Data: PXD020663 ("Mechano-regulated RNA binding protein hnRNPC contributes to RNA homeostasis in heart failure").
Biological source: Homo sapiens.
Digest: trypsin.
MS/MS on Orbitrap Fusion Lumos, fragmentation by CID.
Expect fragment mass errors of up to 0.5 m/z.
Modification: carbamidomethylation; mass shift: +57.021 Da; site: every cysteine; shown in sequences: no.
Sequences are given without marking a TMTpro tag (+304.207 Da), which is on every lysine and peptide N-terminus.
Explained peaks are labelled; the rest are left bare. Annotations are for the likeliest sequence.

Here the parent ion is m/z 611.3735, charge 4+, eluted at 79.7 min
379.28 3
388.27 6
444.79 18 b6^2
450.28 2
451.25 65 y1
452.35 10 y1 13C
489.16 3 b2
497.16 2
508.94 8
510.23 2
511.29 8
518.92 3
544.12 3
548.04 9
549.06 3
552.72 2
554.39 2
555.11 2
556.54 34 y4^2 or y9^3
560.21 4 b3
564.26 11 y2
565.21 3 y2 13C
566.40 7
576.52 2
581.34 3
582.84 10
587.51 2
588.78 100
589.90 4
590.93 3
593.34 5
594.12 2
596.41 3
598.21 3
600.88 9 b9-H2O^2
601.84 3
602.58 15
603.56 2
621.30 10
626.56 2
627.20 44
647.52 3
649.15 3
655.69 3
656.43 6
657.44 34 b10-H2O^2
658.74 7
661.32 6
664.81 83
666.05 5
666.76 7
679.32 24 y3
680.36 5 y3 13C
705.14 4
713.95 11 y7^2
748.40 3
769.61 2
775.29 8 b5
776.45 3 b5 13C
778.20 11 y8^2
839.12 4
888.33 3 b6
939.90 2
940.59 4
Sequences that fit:
1. ALASQLQDSLKDLK 0.99
Mods: only the fixed ones | Molecular formula: C90[13C]21H191N21[15N]6O32 | Mass error: -1.1 ppm | Explained intensity: 38% | From protein: Vinculin (VCL, P18206) | Residues the ladder does not order: A1-L2, S4-Q5, D8-K11